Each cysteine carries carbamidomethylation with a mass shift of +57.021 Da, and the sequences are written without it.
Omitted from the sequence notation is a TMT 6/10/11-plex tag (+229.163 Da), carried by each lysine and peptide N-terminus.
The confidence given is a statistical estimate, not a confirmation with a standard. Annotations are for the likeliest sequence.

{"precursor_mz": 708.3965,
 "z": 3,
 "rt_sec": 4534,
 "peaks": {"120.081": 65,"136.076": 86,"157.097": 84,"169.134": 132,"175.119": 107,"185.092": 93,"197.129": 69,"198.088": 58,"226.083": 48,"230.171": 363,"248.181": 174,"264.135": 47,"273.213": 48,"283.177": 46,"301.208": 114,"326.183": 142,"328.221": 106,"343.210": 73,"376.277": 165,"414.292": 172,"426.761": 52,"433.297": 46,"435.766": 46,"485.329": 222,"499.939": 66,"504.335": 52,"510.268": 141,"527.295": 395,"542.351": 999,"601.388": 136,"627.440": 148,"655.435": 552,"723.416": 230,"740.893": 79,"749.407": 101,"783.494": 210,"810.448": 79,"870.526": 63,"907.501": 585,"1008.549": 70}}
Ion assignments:
| m/z | ion |
|---|---|
| 175.119 | y_1 +R |
| 343.210 | y_3 +PA |
| 527.295 | y_5 +PS |
| 723.416 | y_7 +PV |
| 810.448 | y_8 +S |
| 907.501 | y_9 +P |
| 1008.549 | y_10 +T |
| 301.208 | b_1 +A |
| 414.292 | b_2 +L |
| 485.329 | b_3 +A |
| 542.351 | b_4 +G |
| 655.435 | b_5 +L |
| 783.494 | b_6 +Q |
| 870.526 | b_7 +S |
| 326.183 | y_3-NH3 |
| 510.268 | y_5-NH3 |
| 273.213 | a_1 |
| 627.440 | a_5 |
| 157.097 | internal-PS-CO |
| 169.134 | internal-PV-CO |
| 185.092 | internal-PS |
| 197.129 | internal-PV |
| 230.171 | tag ion |
Interpretation: ALAGLQSSSATPSPVPSPAR
Match confidence: 99%
Elemental formula: C89[13C]4H156N25[15N]O30
From protein: Caskin-1 (Caskin1, Q6P9K8)
Species: Mus musculus
Precursor neutral mass: 2122.168 Da
Stretches of unproven order: S8-A10, P14-V15, P16-S17, P18-A19

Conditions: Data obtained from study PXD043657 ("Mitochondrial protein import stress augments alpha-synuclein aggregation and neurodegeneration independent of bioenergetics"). Organism of origin: Mus musculus. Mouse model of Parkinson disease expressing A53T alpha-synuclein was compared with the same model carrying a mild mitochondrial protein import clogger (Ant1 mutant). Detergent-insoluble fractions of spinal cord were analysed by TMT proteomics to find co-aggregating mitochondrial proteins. Enzyme: trypsin. Spectra from Orbitrap Fusion Lumos.